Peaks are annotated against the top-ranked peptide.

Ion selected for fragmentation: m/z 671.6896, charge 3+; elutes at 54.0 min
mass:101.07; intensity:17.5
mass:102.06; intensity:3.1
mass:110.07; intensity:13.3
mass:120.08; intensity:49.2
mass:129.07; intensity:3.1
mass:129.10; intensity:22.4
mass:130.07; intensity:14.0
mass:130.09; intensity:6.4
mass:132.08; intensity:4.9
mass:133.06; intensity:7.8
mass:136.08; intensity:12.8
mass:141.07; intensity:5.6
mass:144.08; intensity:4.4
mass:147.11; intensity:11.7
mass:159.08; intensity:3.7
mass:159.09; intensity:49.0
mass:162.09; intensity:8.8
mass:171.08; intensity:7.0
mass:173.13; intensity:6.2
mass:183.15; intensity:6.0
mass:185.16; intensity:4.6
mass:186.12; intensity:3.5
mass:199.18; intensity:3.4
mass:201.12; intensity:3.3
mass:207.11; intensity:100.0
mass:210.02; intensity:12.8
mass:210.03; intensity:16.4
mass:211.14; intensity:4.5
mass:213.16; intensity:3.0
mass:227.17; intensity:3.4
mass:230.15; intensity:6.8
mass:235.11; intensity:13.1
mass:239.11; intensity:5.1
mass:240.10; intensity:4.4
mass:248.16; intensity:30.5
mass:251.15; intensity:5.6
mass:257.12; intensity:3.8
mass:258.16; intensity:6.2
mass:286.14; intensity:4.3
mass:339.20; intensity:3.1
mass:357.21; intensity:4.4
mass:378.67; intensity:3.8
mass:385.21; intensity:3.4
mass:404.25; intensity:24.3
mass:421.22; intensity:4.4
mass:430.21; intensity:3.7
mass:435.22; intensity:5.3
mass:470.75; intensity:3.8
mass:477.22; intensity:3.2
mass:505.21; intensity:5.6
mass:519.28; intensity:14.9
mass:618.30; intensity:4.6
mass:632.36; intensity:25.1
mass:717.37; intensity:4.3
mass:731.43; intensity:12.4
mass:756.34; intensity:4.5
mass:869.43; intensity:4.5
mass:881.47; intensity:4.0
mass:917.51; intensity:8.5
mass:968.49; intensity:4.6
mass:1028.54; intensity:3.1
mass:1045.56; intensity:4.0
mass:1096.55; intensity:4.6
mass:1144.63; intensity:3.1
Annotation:
147.11 y1 +K
248.16 y2 +T
404.25 y4 +GV
519.28 y5 +D
632.36 y6 +L
731.43 y7 +V
917.51 y8 +W
1045.56 y9 +Q
1144.63 y10 +V
235.11 b2 +SF
756.34 b6
378.67 b6^2
869.43 b7 +L
435.22 b7^2
968.49 b8 +V
1096.55 b9 +Q
129.10 y1-18
130.09 y1-17
230.15 y2-18
357.21 y7-18^2
1028.54 y9-17
881.47 y15-17^2
207.11 a2
173.13 int VT-28
185.16 int LV-28
201.12 int VT
213.16 int LV
251.15 int HL
257.12 int QQ
286.14 int LDG
385.21 int VLDG
101.07 Q immonium
110.07 H immonium
120.08 F immonium
159.09 W immonium
Candidate sequences:
1. SFQQQHLVQWVLDGVTK [99%]
Calculated mass: 2012.0480 Da
Backbone bonds with an ion: 11 of 16
Residues whose order the peaks leave open: S1-F2, Q3-H6, G14-V15

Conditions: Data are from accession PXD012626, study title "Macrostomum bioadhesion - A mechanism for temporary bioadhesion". The sample analysed here came from Macrostomum lignano. Proteins were subjected to digestion with trypsin. The instrument was Q Exactive, and the fragmentation method was HCD.